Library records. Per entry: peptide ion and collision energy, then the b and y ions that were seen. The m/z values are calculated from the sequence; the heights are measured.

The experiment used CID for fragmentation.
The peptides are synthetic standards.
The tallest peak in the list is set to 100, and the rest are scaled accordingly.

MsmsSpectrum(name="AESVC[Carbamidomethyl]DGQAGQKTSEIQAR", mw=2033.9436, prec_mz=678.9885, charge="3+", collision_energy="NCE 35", peakList={
    201.0870: (3, "b2"),
    244.1530: (1, "y4 2+"),
    246.1561: (1, "y2"),
    288.1190: (3, "b3"),
    352.1903: (1, "y6 2+"),
    374.2146: (4, "y3"),
    387.1874: (3, "b4"),
    402.7141: (1, "y7 2+"),
    466.7616: (5, "y8 2+"),
    487.2987: (7, "y4"),
    530.7909: (1, "y9 2+"),
    547.2181: (3, "b5"),
    559.3016: (10, "y10 2+"),
    594.8202: (9, "y11 2+"),
    616.2722: (8, "b12 2+"),
    616.3413: (8, "y5"),
    658.8495: (6, "y12 2+"),
    662.2450: (13, "b6"),
    666.7961: (21, "b13 2+"),
    687.3602: (16, "y13 2+"),
    703.3734: (8, "y6"),
    710.3121: (1, "b14 2+"),
    719.2665: (1, "b7"),
    744.8737: (24, "y14 2+"),
    774.8334: (2, "b15 2+"),
    804.4210: (5, "y7"),
    824.8890: (100, "y15 2+"),
    831.3754: (2, "b16 2+"),
    847.3251: (3, "b8"),
    874.4232: (25, "y16 2+"),
    895.4047: (2, "b17 2+"),
    917.9392: (96, "y17 2+"),
    918.3622: (96, "b9"),
    930.9233: (1, "b18 2+"),
    932.5160: (1, "y8"),
    975.3836: (1, "b10"),
    982.4605: (1, "y18 2+"),
    1060.5746: (1, "y9"),
    1103.4423: (1, "b11"),
    1117.5961: (1, "y10"),
    1188.6332: (1, "y11"),
    1231.5372: (1, "b12"),
    1332.5848: (1, "b13"),
    1548.6594: (1, "b15"),
    1648.7708: (1, "y15"),
    1661.7435: (1, "b16")
})

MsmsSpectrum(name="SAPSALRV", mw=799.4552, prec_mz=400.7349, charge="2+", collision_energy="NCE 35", peakList={
    118.0863: (1, "y1"),
    159.0764: (2, "b2"),
    256.1292: (1, "b3"),
    273.1739: (1, "y5 2+"),
    274.1874: (1, "y2"),
    321.7003: (100, "y6 2+"),
    342.1954: (3, "b7 2+"),
    343.1612: (1, "b4"),
    357.2189: (1, "y7 2+"),
    387.2714: (1, "y3"),
    414.1983: (1, "b5"),
    458.3085: (1, "y4"),
    527.2824: (1, "b6"),
    545.3406: (1, "y5"),
    642.3933: (6, "y6"),
    683.3835: (1, "b7")
})

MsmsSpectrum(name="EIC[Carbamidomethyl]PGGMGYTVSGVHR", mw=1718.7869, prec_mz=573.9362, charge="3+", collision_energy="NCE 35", peakList={
    175.1190: (1, "y1"),
    234.6375: (1, "y4 2+"),
    243.1339: (1, "b2"),
    278.1535: (1, "y5 2+"),
    312.1779: (1, "y2"),
    327.6877: (1, "y6 2+"),
    378.2116: (1, "y7 2+"),
    403.1646: (3, "b3"),
    411.2463: (1, "y3"),
    459.7432: (1, "y8 2+"),
    468.2677: (1, "y4"),
    488.2540: (3, "y9 2+"),
    500.2173: (1, "b4"),
    553.7742: (2, "y10 2+"),
    555.2997: (2, "y5"),
    557.2388: (1, "b5"),
    610.7957: (6, "y12 2+"),
    654.3682: (1, "y6"),
    659.3221: (100, "y13 2+"),
    745.3008: (1, "b7"),
    755.4158: (1, "y7"),
    773.3448: (1, "b15 2+"),
    795.8794: (1, "y15 2+"),
    802.3222: (1, "b8"),
    918.4792: (1, "y8"),
    965.3856: (1, "b9"),
    975.5007: (1, "y9"),
    1066.4332: (1, "b10"),
    1106.5411: (1, "y10"),
    1165.5016: (1, "b11"),
    1309.5552: (1, "b13")
})

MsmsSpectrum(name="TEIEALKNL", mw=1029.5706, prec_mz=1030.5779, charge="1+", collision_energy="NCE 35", peakList={
    344.1816: (3, "b3"),
    374.2398: (23, "y3"),
    473.2242: (5, "b4"),
    487.3239: (13, "y4"),
    544.2613: (47, "b5"),
    558.3610: (17, "y5"),
    657.3454: (75, "b6"),
    687.4036: (12, "y6"),
    785.4404: (17, "b7"),
    800.4876: (16, "y7"),
    899.4833: (100, "b8")
})

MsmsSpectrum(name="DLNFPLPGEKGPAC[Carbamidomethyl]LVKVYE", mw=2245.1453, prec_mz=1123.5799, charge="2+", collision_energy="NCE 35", peakList={
    343.1612: (2, "b3"),
    410.1922: (1, "y3"),
    490.2296: (9, "b4"),
    538.2871: (13, "y4"),
    556.2928: (2, "b10 2+"),
    568.2944: (2, "y10 2+"),
    587.2824: (4, "b5"),
    632.3419: (2, "y11 2+"),
    633.3299: (3, "b12 2+"),
    637.3555: (9, "y5"),
    700.3665: (15, "b6"),
    725.3740: (3, "y13 2+"),
    748.8638: (11, "b14 2+"),
    750.4396: (3, "y6"),
    797.4192: (9, "b7"),
    805.4058: (14, "b15 2+"),
    830.4424: (9, "y15 2+"),
    854.4407: (11, "b8"),
    854.9400: (11, "b16 2+"),
    878.9688: (21, "y16 2+"),
    910.4703: (20, "y7"),
    918.9875: (11, "b17 2+"),
    952.5029: (19, "y17 2+"),
    968.5217: (83, "b18 2+"),
    981.5074: (9, "y8"),
    983.4833: (18, "b9"),
    1009.5244: (33, "y18 2+"),
    1050.0533: (100, "b19 2+"),
    1066.0664: (87, "y19 2+"),
    1078.5602: (7, "y9"),
    1111.5782: (6, "b10"),
    1135.5817: (5, "y10"),
    1168.5997: (4, "b11"),
    1263.6765: (12, "y11"),
    1265.6525: (2, "b12"),
    1336.6896: (5, "b13"),
    1392.7191: (3, "y12"),
    1449.7406: (3, "y13"),
    1496.7202: (6, "b14"),
    1546.7933: (35, "y14"),
    1609.8043: (10, "b15"),
    1659.8774: (2, "y15"),
    1708.8727: (15, "b16"),
    1756.9302: (14, "y16"),
    1836.9677: (1, "b17"),
    1903.9987: (1, "y17")
})

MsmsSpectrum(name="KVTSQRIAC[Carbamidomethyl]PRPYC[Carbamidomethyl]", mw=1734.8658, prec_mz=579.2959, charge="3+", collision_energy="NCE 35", peakList={
    179.0485: (1, "y1"),
    228.1707: (1, "b2"),
    298.1365: (1, "y4 2+"),
    329.2183: (1, "b3"),
    342.1118: (1, "y2"),
    346.6629: (1, "y5 2+"),
    350.7086: (1, "b6 2+"),
    407.2507: (1, "b7 2+"),
    416.2504: (1, "b4"),
    426.6782: (1, "y6 2+"),
    439.1646: (1, "y3"),
    442.7693: (1, "b8 2+"),
    462.1967: (1, "y7 2+"),
    518.7388: (1, "y8 2+"),
    522.7845: (2, "b9 2+"),
    544.3090: (1, "b5"),
    595.2657: (1, "y4"),
    596.7893: (1, "y9 2+"),
    649.3615: (1, "b11 2+"),
    660.8186: (2, "y10 2+"),
    692.3185: (4, "y5"),
    700.4100: (1, "b6"),
    704.3347: (9, "y11 2+"),
    754.8585: (100, "y12 2+"),
    779.4196: (5, "b13 2+"),
    804.3927: (73, "y13 2+"),
    813.4941: (1, "b7"),
    852.3491: (1, "y6"),
    884.5312: (1, "b8"),
    923.3862: (1, "y7"),
    1036.4703: (1, "y8"),
    1044.5619: (1, "b9")
})

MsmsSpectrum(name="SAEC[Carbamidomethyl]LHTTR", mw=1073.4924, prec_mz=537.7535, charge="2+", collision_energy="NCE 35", peakList={
    159.0764: (5, "b2"),
    175.1190: (2, "y1"),
    276.1666: (12, "y2"),
    288.1190: (11, "b3"),
    314.1823: (1, "y5 2+"),
    377.2143: (57, "y3"),
    394.1976: (25, "y6 2+"),
    400.1738: (1, "b7 2+"),
    448.1497: (11, "b4"),
    450.6976: (6, "b8 2+"),
    458.7189: (47, "y7 2+"),
    494.2375: (19, "y8 2+"),
    514.2732: (100, "y4"),
    561.2337: (11, "b5"),
    627.3573: (35, "y5"),
    698.2927: (50, "b6"),
    787.3879: (37, "y6"),
    799.3403: (15, "b7"),
    900.3880: (3, "b8"),
    916.4305: (22, "y7")
})

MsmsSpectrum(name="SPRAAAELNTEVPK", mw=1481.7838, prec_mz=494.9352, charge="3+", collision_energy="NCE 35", peakList={
    147.1128: (2, "y1"),
    171.1002: (1, "b3 2+"),
    185.0921: (1, "b2"),
    242.1373: (2, "b5 2+"),
    244.1656: (47, "y2"),
    277.6559: (7, "b6 2+"),
    287.1658: (3, "y5 2+"),
    341.1932: (2, "b3"),
    342.1772: (37, "b7 2+"),
    343.2340: (10, "y3"),
    344.1872: (11, "y6 2+"),
    398.7192: (78, "b8 2+"),
    400.7292: (29, "y7 2+"),
    412.2303: (2, "b4"),
    455.7407: (35, "b9 2+"),
    465.2505: (5, "y8 2+"),
    472.2766: (20, "y4"),
    483.2674: (58, "b5"),
    500.7691: (1, "y9 2+"),
    506.2645: (8, "b10 2+"),
    536.2877: (1, "y10 2+"),
    554.3045: (12, "b6"),
    570.7858: (19, "b11 2+"),
    571.8062: (4, "y11 2+"),
    573.3243: (30, "y5"),
    620.3200: (100, "b12 2+"),
    649.8568: (7, "y12 2+"),
    668.8464: (7, "b13 2+"),
    683.3471: (65, "b7"),
    687.3672: (57, "y6"),
    698.3832: (1, "y13 2+"),
    796.4312: (14, "b8"),
    800.4512: (10, "y7"),
    910.4741: (3, "b9"),
    929.4938: (1, "y8"),
    1000.5309: (1, "y9"),
    1140.5643: (1, "b11")
})

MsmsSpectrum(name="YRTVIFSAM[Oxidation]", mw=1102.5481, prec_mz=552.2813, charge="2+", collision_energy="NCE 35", peakList={
    166.0532: (26, "y1"),
    237.0903: (19, "y2"),
    320.1717: (6, "b2"),
    324.1224: (42, "y3"),
    390.7238: (1, "b6 2+"),
    421.2194: (2, "b3"),
    434.2398: (1, "b7 2+"),
    469.7584: (7, "b8 2+"),
    471.1908: (84, "y4"),
    520.2878: (37, "b4"),
    584.2748: (18, "y5"),
    633.3719: (100, "b5"),
    683.3433: (1, "y6"),
    780.4403: (86, "b6"),
    784.3909: (5, "y7"),
    867.4723: (28, "b7"),
    938.5094: (70, "b8"),
    940.4921: (2, "y8")
})

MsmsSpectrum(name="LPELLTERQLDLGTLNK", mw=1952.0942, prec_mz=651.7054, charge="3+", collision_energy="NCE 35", peakList={
    187.6235: (1, "y3 2+"),
    211.1441: (4, "b2"),
    238.1474: (1, "y4 2+"),
    261.1557: (2, "y2"),
    266.6581: (1, "y5 2+"),
    323.2001: (1, "y6 2+"),
    340.1867: (15, "b3"),
    374.2398: (2, "y3"),
    380.7136: (1, "y7 2+"),
    437.2556: (1, "y8 2+"),
    453.2708: (10, "b4"),
    475.2875: (2, "y4"),
    476.7767: (5, "b8 2+"),
    501.2849: (1, "y9 2+"),
    532.3090: (12, "y5"),
    540.8060: (14, "b9 2+"),
    566.3548: (8, "b5"),
    579.3355: (5, "y10 2+"),
    597.3481: (8, "b10 2+"),
    643.8568: (11, "y11 2+"),
    645.3930: (24, "y6"),
    654.8615: (2, "b11 2+"),
    667.4025: (2, "b6"),
    694.3806: (53, "y12 2+"),
    711.4036: (5, "b12 2+"),
    739.9143: (2, "b13 2+"),
    750.9227: (62, "y13 2+"),
    760.4199: (15, "y7"),
    790.4381: (4, "b14 2+"),
    796.4451: (1, "b7"),
    807.4647: (58, "y14 2+"),
    846.9802: (4, "b15 2+"),
    871.9860: (100, "y15 2+"),
    904.0016: (2, "b16 2+"),
    920.5124: (67, "y16 2+"),
    952.5462: (1, "b8"),
    1001.5626: (3, "y9"),
    1080.6047: (3, "b9"),
    1157.6637: (1, "y10"),
    1193.6888: (1, "b10"),
    1286.7063: (1, "y11"),
    1308.7158: (1, "b11"),
    1387.7540: (1, "y12"),
    1421.7998: (1, "b12"),
    1579.8690: (1, "b14")
})

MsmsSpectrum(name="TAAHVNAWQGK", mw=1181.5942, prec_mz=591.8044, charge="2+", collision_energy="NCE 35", peakList={
    173.0921: (1, "b2"),
    204.1343: (8, "y2"),
    244.1292: (1, "b3"),
    297.6534: (1, "b6 2+"),
    332.1928: (9, "y3"),
    333.1719: (2, "b7 2+"),
    352.1797: (1, "y6 2+"),
    381.1881: (25, "b4"),
    401.7140: (1, "y7 2+"),
    426.2116: (2, "b8 2+"),
    470.2434: (100, "y8 2+"),
    480.2565: (39, "b5"),
    490.2408: (1, "b9 2+"),
    505.7620: (93, "y9 2+"),
    518.2722: (21, "y4"),
    541.2805: (13, "y10 2+"),
    594.2994: (1, "b6"),
    665.3365: (17, "b7"),
    703.3522: (90, "y6"),
    802.4206: (76, "y7"),
    851.4158: (18, "b8"),
    939.4796: (19, "y8"),
    979.4744: (27, "b9"),
    1010.5167: (11, "y9"),
    1036.4958: (7, "b10"),
    1081.5537: (1, "y10")
})

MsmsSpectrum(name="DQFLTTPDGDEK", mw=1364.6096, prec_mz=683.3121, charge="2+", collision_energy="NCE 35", peakList={
    244.0928: (25, "b2"),
    276.1554: (4, "y2"),
    330.6454: (2, "y6 2+"),
    381.1692: (1, "y7 2+"),
    391.1612: (42, "b3"),
    391.1823: (42, "y3"),
    448.2038: (4, "y4"),
    488.2351: (4, "y9 2+"),
    504.2453: (30, "b4"),
    561.7693: (8, "y10 2+"),
    563.2308: (4, "y5"),
    605.2930: (31, "b5"),
    625.7986: (30, "y11 2+"),
    660.2835: (97, "y6"),
    706.3406: (15, "b6"),
    761.3312: (57, "y7"),
    803.3934: (3, "b7"),
    862.3788: (100, "y8"),
    918.4203: (2, "b8"),
    975.4418: (38, "b9"),
    975.4630: (38, "y9"),
    1090.4688: (4, "b10"),
    1122.5314: (37, "y10"),
    1219.5114: (6, "b11"),
    1250.5900: (1, "y11")
})

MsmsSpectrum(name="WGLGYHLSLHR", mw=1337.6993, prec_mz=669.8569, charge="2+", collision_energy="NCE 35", peakList={
    244.1080: (11, "b2"),
    312.1779: (18, "y2"),
    313.1927: (3, "y5 2+"),
    357.1921: (5, "b3"),
    381.7221: (11, "y6 2+"),
    414.2136: (6, "b4"),
    425.2619: (18, "y3"),
    463.2538: (5, "y7 2+"),
    491.7645: (28, "y8 2+"),
    512.2939: (73, "y4"),
    514.2716: (2, "b9 2+"),
    548.3065: (78, "y9 2+"),
    576.8173: (80, "y10 2+"),
    577.2769: (80, "b5"),
    582.8011: (4, "b10 2+"),
    625.3780: (66, "y5"),
    714.3358: (32, "b6"),
    762.4370: (100, "y6"),
    827.4199: (39, "b7"),
    914.4519: (10, "b8"),
    925.5002: (28, "y7"),
    982.5217: (51, "y8"),
    1027.5360: (14, "b9"),
    1095.6058: (6, "y9"),
    1152.6272: (4, "y10"),
    1164.5948: (28, "b10")
})